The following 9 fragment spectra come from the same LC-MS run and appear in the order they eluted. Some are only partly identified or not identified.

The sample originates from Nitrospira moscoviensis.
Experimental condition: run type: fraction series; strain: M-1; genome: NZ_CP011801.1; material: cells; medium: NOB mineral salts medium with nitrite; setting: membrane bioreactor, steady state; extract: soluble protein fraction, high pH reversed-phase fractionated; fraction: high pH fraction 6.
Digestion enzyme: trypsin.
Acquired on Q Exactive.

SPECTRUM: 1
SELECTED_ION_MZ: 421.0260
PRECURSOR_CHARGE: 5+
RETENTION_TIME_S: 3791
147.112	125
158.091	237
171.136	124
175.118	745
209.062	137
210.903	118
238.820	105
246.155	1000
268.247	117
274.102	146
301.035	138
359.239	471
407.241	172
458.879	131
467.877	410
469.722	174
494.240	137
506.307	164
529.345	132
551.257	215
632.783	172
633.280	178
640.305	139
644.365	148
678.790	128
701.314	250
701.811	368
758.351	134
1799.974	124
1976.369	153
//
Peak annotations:
  158.091 y1-NH3
  175.118 y1
  246.155 y2
  359.239 y3
  467.877 b12^3+
  469.722 b9^2+
  551.257 b10^2+
  632.783 b11^2+
  633.280 b11^2+ isotope
  701.314 b12^2+
  701.811 b12^2+ isotope
Candidate: KDSGLAHNDYYHLILLAR with an M+2 precursor [strong, 90%]
Elemental formula: C95H147N27O27
Protein: DNA polymerase III subunit alpha (dnaE, A0A0K2GC83)
Species: Nitrospira moscoviensis
Neutral mass: 2100.094 Da (M+2 peak)

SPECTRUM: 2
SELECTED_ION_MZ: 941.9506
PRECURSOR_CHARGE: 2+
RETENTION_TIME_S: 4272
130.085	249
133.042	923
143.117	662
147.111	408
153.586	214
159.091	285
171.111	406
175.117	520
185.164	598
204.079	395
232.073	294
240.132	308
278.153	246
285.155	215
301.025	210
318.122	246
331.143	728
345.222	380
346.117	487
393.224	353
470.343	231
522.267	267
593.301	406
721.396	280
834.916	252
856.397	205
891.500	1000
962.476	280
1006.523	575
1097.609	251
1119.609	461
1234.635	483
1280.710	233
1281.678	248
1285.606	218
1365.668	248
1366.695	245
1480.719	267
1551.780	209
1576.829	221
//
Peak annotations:
  133.042 imm. C(cam)
  143.117 a2
  171.111 b2
  175.117 y1
  204.079 internal C[Carbamidomethyl]A-CO
  232.073 internal C[Carbamidomethyl]A
  331.143 b3
  346.117 internal C[Carbamidomethyl]AN
  393.224 y3
  522.267 y4
  593.301 y5
  721.396 y6
  891.500 y8
  1006.523 y9
  1119.609 y10
  1234.635 y11
  1365.668 y12
Candidate: AVC[Carbamidomethyl]ANMDLDGIKAEFAR with an M+2 precursor [strong, 85%] or AVC[Carbamidomethyl]AN[Deamidated]MDLDGIKAEFAR with an M+1 precursor [very weak, 10%]
Elemental formula: C79H129N23O26S2
Protein: Putative Ferredoxin-NADP(+) reductase (NITMOv2_2087, A0A0K2GCC5)
Species: Nitrospira moscoviensis
Neutral mass: 1881.887 Da (M+2 peak)

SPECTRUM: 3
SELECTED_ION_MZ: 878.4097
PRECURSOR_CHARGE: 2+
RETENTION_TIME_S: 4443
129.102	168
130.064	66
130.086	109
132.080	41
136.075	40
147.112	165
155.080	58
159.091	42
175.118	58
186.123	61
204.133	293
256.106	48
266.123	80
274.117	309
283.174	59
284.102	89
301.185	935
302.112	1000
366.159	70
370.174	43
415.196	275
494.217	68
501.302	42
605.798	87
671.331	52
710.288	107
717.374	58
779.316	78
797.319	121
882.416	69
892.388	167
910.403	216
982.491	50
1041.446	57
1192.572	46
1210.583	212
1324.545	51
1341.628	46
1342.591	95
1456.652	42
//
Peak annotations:
  129.102 y1-H2O
  130.086 y1-NH3
  147.112 y1
  155.080 internal PG
  159.091 imm. W
  186.123 y2-H2O
  204.133 y2
  266.123 internal HQ
  274.117 a2
  283.174 y3-H2O
  284.102 b2-H2O
  301.185 y3
  302.112 b2
  366.159 internal PMH
  415.196 b3
  494.217 internal PMHQ
  501.302 y5
  605.798 y11^2+
  710.288 internal PMHQTD
  717.374 y7
  982.491 y9
  1192.572 y11-H2O
  1210.583 y11
  1324.545 b11-H2O
  1341.628 y12
Candidate: [Formyl]-SWLMPMHQTDSLPGK [moderate, 70%] or S[Formyl]WLMPMHQTDSLPGK [very weak, 15%]
Protein: Putative Nitrite oxidoreductase, alpha subunit (NITMOv2_4033, A0A0K2GIJ5)
Species: Nitrospira moscoviensis
Neutral mass: 1754.805 Da

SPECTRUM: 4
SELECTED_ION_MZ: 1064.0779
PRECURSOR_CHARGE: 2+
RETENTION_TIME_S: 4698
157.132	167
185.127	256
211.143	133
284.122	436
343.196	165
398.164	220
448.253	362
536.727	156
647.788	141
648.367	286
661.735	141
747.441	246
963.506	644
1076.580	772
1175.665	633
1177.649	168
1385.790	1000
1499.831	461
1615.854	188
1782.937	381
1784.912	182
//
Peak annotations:
  157.132 a2
  185.127 b2
  211.143 internal PI
  284.122 internal PAD
  343.196 b4
  398.164 internal PADN
  448.253 y4
  648.367 y6
  747.441 y7
  963.506 y9
  1076.580 y10
  1175.665 y11
  1385.790 y13
  1499.831 y14
  1782.937 y17
Candidate: IAGTPADNPIVLSEVTVTATR with an M+2 precursor [very strong, 99%]
Elemental formula: C92H157N25O32
Protein: TonB-dependent receptor (NITMOv2_1614, A0A0K2GAR6)
Species: Nitrospira moscoviensis
Neutral mass: 2126.141 Da (M+2 peak)

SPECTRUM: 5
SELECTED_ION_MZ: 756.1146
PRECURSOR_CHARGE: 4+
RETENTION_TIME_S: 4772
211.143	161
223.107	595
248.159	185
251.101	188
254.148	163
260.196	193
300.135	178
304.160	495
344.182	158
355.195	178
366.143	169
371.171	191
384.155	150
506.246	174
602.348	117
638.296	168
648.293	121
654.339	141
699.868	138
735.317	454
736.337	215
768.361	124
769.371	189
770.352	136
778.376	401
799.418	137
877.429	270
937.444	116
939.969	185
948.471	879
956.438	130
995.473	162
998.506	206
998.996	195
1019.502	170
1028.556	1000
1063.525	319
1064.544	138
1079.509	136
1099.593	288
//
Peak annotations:
  248.159 y2
  506.246 internal PHRD
  778.376 y6
  877.429 y7
  939.969 y16-NH3^2+
  948.471 y8
  1063.525 y18^2+
  1079.509 y9
Candidate: TASYETELMVPHRDPITMAVC[Carbamidomethyl]QEITK with an M+1 precursor [weak, 60%]
Neutral mass: 3020.429 Da (M+1 peak)

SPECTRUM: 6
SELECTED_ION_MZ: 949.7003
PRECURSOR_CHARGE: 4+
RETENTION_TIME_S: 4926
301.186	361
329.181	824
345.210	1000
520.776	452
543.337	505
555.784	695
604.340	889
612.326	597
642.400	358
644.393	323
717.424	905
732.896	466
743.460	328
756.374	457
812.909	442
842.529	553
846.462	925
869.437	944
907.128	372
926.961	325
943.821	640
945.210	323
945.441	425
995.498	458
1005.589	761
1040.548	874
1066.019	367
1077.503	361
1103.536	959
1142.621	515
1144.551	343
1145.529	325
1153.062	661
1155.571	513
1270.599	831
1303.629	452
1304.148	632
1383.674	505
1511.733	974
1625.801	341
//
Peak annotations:
  301.186 a3
  329.181 b3
  345.210 y3
  644.393 y6
  743.460 y7
  842.529 y8
  1005.589 y9
  1145.529 y20^2+
Candidate: EKATC[Carbamidomethyl]LEGATSPFLHDDLAN[Deamidated]GTC[Carbamidomethyl]YHYVVTVVTPK with an M+1 precursor [weak, 55%]
Neutral mass: 3794.772 Da (M+1 peak)

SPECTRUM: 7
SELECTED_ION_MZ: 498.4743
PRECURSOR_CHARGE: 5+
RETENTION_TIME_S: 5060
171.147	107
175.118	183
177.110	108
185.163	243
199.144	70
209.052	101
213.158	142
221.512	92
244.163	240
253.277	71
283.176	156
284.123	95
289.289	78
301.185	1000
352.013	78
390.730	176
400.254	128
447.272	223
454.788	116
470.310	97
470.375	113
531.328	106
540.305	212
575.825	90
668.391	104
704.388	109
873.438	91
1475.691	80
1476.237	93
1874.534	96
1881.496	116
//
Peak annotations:
  175.118 y1
  185.163 a2
  213.158 b2
  284.123 internal DPA
  390.730 y7^2+
  447.272 y8^2+
  540.305 y10^2+
  575.825 y11^2+
  704.388 y13^2+
Candidate: LVLDPADVKEWAAADLLAHAGRR with an M+1 precursor [strong, 90%]
Elemental formula: C111H179N33O32
Protein: Csm6 6H domain-containing protein (NITMOv2_4618, A0A0K2GJ71)
Species: Nitrospira moscoviensis
Neutral mass: 2487.335 Da (M+1 peak)

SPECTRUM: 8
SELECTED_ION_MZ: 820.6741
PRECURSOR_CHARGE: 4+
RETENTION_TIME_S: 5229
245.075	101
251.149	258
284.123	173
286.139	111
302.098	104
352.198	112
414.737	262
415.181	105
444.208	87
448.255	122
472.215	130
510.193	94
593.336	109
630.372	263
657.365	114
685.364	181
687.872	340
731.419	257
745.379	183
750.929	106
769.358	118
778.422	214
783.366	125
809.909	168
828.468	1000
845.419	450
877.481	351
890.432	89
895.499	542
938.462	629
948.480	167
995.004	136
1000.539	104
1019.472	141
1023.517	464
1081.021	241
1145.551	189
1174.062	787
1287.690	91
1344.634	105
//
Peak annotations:
  245.075 internal DE
  251.149 b2
  284.123 internal PAD
  352.198 b3
  414.737 y7^2+
  593.336 b5
  630.372 y5
  685.364 b13-NH3^2+
  731.419 y6
  745.379 y20^3+
  778.422 b7
  828.468 y7
  877.481 b8
  938.462 y17-NH3^2+
  948.480 b18^2+
  995.004 y18-NH3^2+
Candidate: LHTLQANVPADLIGGHEEPLDETPTGLVWR with an M+1 precursor [strong, 90%]
Elemental formula: C146H228N40O46
Protein: HyfR-type DNA-binding transcriptional activator (Modular protein) (NITMOv2_0435, A0A0K2G7B6)
Species: Nitrospira moscoviensis
Neutral mass: 3278.667 Da (M+1 peak)

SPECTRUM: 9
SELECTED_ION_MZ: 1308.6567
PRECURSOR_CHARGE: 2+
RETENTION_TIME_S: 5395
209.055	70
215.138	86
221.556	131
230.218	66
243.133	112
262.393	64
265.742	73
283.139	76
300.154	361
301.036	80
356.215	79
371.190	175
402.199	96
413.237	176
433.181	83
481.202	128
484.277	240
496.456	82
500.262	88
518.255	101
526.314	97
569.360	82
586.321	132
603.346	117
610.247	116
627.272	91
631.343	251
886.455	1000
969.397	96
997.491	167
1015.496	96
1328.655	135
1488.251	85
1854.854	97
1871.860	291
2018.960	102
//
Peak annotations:
  215.138 internal LE-CO
  243.133 internal LE
  283.139 internal PAN
  300.154 b3
  356.215 internal LEI
  371.190 internal QEI
  413.237 b4
  433.181 internal NNFG
  500.262 y4-NH3
  526.314 b5
  627.272 internal PGTNQE
  631.343 y5
  886.455 y8
  997.491 y9-H2O
  1015.496 y9
  1328.655 y12
  1854.854 y17-NH3
  1871.860 y17
  2018.960 y18
Candidate: GLEILAFPANNFGQQEPGTNQEIK with an M+1 precursor [strong, 90%]
Elemental formula: C116H179N31O38
Protein: Glutathione peroxidase (gpo, A0A0K2GAD2)
Species: Nitrospira moscoviensis
Neutral mass: 2615.299 Da (M+1 peak)